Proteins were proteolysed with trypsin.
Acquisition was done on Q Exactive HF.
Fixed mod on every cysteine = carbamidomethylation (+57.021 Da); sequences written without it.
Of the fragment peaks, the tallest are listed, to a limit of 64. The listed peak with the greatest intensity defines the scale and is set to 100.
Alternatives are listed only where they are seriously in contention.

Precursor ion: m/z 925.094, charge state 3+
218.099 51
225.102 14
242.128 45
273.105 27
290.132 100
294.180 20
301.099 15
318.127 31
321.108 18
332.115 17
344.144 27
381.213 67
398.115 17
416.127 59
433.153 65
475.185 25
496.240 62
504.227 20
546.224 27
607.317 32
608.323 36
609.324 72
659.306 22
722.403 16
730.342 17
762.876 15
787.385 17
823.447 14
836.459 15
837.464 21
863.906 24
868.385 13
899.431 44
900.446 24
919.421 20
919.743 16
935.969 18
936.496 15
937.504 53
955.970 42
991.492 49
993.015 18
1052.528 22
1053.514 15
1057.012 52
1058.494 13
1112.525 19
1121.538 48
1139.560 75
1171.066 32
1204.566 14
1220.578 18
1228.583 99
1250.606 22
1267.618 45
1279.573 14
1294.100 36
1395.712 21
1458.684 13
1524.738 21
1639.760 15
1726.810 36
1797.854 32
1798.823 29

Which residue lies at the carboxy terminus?
Lysine (K)

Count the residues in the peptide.
Its length is 24 residues.

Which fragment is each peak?
y2 = 294.180, y3 = 381.213, y4 = 496.240, y5 = 609.324, y6 = 722.403, y7 = 823.447, y8 = 937.504, y9 = 1052.528, y10 = 1139.560, y11 = 1267.618, y12 = 1395.712, y13 = 1524.738, y13²⁺ = 762.876, y15 = 1726.810, y15²⁺ = 863.906, y16 = 1797.854, y16²⁺ = 899.431, y17²⁺ = 955.970, y18²⁺ = 991.492, y19²⁺ = 1057.012, y20²⁺ = 1121.538, y21²⁺ = 1171.066, y22²⁺ = 1228.583, y23²⁺ = 1294.100, b2 = 318.127, b3 = 433.153, y11-NH3 = 1250.606, y20-H2O²⁺ = 1112.525, a2 = 290.132, prec-NH3³⁺ = 919.421, internal DVE = 344.144, internal MDVE = 475.185

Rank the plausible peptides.
WMDVEMALASDEKQSDNTIIN[Deamidated]SFK (prob. 99%)

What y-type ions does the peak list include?
y2, y3, y4, y5, y6, y7, y8, y9, y10, y11, y12, y13, y15, y16, y17, y18, y19, y20, y21, y22 and y23.

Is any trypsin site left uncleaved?
It contains 1, located after K13.